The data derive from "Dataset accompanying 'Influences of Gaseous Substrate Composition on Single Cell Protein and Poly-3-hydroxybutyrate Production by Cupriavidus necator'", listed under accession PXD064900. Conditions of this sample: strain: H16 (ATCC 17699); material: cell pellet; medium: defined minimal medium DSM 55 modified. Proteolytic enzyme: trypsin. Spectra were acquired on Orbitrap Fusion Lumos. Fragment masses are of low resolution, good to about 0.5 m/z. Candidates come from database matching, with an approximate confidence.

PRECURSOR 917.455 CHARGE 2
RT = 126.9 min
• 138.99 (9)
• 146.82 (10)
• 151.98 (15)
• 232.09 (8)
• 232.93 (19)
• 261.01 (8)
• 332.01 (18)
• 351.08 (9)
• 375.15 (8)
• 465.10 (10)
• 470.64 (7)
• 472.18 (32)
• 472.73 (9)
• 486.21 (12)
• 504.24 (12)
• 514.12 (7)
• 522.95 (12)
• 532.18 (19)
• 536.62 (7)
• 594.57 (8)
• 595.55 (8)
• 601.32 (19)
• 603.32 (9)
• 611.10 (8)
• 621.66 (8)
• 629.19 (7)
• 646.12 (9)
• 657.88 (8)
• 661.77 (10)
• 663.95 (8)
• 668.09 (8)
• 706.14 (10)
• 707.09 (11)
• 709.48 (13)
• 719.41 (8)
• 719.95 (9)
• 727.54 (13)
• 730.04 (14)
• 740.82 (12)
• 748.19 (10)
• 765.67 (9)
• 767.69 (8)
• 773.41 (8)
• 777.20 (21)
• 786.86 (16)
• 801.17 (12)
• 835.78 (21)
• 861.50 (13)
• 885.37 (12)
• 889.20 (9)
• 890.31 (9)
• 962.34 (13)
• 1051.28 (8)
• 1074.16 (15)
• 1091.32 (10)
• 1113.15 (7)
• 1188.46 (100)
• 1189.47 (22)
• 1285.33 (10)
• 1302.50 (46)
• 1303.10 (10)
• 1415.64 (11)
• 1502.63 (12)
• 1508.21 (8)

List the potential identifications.
* YPASLNPETLFEPAER | 99%

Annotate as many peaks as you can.
375.15 (y3); 472.18 (y4); 601.32 (y5); 748.19 (y6); 962.34 (y8); 1091.32 (y9); 1188.46 (y10); 594.57 (y10²⁺); 1302.50 (y11); 1415.64 (y12); 1502.63 (y13); 835.78 (y15²⁺); 261.01 (b2); 332.01 (b3); 532.18 (b5); 646.12 (b6); 514.12 (b5-H2O); 629.19 (b6-NH3); 232.93 (a2); 504.24 (a5); 1189.47 (y10+i)

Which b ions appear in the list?
b2, b3, b5 and b6.

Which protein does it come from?
Penicillin-binding protein activator LpoB (H16_B2202, Q0JZ40), residues 93 to 108; the same sequence is also encoded elsewhere (other genes: 1).